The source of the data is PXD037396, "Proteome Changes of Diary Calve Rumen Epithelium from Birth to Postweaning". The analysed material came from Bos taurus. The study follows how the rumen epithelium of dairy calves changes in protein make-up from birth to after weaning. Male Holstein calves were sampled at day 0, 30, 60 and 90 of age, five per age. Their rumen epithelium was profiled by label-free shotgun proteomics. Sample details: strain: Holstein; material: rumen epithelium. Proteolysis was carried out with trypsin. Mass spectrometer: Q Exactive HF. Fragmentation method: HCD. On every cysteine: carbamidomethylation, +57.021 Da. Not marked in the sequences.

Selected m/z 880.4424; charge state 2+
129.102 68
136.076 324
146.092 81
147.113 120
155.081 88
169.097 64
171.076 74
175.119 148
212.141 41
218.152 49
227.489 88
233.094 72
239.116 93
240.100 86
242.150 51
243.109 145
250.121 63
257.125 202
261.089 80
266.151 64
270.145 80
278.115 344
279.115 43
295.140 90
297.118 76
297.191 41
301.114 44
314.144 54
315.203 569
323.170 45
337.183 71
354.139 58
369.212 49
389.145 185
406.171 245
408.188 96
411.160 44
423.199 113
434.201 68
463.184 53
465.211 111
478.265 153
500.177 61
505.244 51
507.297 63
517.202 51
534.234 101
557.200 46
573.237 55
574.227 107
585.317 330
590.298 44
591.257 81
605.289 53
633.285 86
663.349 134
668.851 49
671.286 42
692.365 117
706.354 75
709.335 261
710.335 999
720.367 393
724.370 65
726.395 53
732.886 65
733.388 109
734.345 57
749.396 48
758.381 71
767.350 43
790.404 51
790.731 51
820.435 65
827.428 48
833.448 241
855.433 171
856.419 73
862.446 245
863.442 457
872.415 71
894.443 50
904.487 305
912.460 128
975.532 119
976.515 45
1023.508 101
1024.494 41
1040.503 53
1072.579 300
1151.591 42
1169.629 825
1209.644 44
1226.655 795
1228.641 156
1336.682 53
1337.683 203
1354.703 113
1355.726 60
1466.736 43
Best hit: YNQQGPPAALGGQYPAK
Chance of being right: 0.99
Intensity explained: 57%; Bonds covered: 14 of 16; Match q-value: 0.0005; Protein: Dermokine (DMKN, A2VE23); Protein positions: 467-483; Termini: one end was not made by the enzyme; Residues the ladder does not order: Y1-N2, G12-Q13
Labelled peaks: 1169.63 y12; 1226.66 y13; 315.20 y3; 720.37 y7; 278.12 b2; 585.32 y12++; 136.08 Imm-Y; 904.49 y9; 1072.58 y11; 406.17 b3; 833.45 y8; 1337.68 y14-NH3; 257.13 internal QQ; 389.15 b3-NH3; 478.27 y4; 243.11 internal NQ; 663.35 y6; 147.11 y1; 975.53 y10; 1354.70 y14; 733.39 y15-NH3++; 574.23 b5-NH3; 534.23 b4; 1023.51 b10-NH3; 155.08 internal GP; 591.26 b5; 261.09 b2-NH3; 129.10 y1-H2O; 169.10 internal PA; 266.15 internal PPA; 250.12 a2; 573.24 b5-H2O; 314.14 internal QQG; 1040.50 b10; 790.40 y16-NH3++; 517.20 b4-NH3; 242.15 internal ALG; 218.15 y2; 323.17 internal GPPA; 1209.64 y13-NH3; 767.35 b7-H2O; 671.29 b6-NH3; 297.19 y3-H2O